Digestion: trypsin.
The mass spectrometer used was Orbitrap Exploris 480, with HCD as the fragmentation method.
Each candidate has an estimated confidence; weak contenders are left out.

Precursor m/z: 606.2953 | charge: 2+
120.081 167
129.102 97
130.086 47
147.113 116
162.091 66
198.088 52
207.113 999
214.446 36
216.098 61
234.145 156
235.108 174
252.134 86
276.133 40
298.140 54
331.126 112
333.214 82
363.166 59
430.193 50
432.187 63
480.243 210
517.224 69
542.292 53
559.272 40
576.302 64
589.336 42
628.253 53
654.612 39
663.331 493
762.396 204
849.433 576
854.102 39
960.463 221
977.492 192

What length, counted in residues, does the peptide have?
Residue count: 11.

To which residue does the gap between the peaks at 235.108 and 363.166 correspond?
They sit 128.058 apart, and that matches glutamine (Q) (residue mass 128.059).

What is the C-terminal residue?
It is lysine (K).

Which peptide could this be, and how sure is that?
1. SFQSVSNEVSK (prob. 90%)

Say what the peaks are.
147.113 y1, 234.145 y2, 333.214 y3, 576.302 y5, 663.331 y6, 762.396 y7, 849.433 y8, 977.492 y9, 235.108 b2, 363.166 b3, 129.102 y1-H2O, 130.086 y1-NH3, 559.272 y5-NH3, 960.463 y9-NH3, 480.243 y9-H2O++, 432.187 b4-H2O, 207.113 a2, 198.088 int. QS-H2O, 216.098 int. QS, 276.133 int. FQ, 331.126 int. SNE, 430.193 int. VSNE, 120.081 F immonium

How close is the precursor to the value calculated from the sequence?
Calc. m/z 606.2988, error -5.7 ppm.

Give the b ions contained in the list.
b2 and b3.

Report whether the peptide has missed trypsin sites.
None were missed.

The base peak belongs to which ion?
m/z 207.113 corresponds to a2, i.e. the first 2 residues (SF), charge 1+, minus CO.